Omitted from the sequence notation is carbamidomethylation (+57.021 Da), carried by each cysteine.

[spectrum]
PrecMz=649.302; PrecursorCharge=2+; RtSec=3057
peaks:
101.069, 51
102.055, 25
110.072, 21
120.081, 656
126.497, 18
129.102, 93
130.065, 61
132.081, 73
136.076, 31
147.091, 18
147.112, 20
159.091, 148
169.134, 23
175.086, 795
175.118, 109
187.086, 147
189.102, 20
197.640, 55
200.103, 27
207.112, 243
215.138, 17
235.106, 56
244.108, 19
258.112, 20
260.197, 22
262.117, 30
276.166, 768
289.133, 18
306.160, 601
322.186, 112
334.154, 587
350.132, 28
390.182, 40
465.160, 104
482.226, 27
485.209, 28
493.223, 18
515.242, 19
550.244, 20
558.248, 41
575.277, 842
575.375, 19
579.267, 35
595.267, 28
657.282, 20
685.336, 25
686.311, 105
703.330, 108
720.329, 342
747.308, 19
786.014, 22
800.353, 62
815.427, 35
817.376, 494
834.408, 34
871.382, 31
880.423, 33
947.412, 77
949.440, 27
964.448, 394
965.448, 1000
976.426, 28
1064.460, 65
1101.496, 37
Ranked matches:
  FWFNQPSDTR (99%)
Theoretical neutral mass: 1296.5887 Da; Cleavages seen: 6 of 9; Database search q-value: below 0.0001; Source protein: Spermatogenesis-associated protein 20-like TRX domain-containing protein (SMACR_06007, A0A8S8ZDQ0); Taxon: Sordaria macrospora; Stretches of unproven order: F1-W2, P6-D8
Annotated peaks: 101.07 -> imm Q, 120.08 -> imm F, 159.09 -> imm W, 175.12 -> y(1)+, 262.12 -> FN internal, 276.17 -> y(2)+, 306.16 -> a(2)+, 334.15 -> b(2)+, 558.25 -> y(5)-NH3+, 575.28 -> y(5)+, 595.27 -> b(4)+, 686.31 -> y(6)-NH3+, 703.33 -> y(6)+, 800.35 -> y(7)-NH3+, 817.38 -> y(7)+, 947.41 -> y(8)-NH3+, 964.45 -> y(8)+

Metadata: The origin of the sample is Sordaria macrospora. Sample conditions: strain: R19027 (wild type); genotype: wild type; genome: PRJNA391581; material: mycelium; time: 7 days; medium: BMM liquid medium; method: trypsin digestion, pH 8. Cleavage enzyme: trypsin.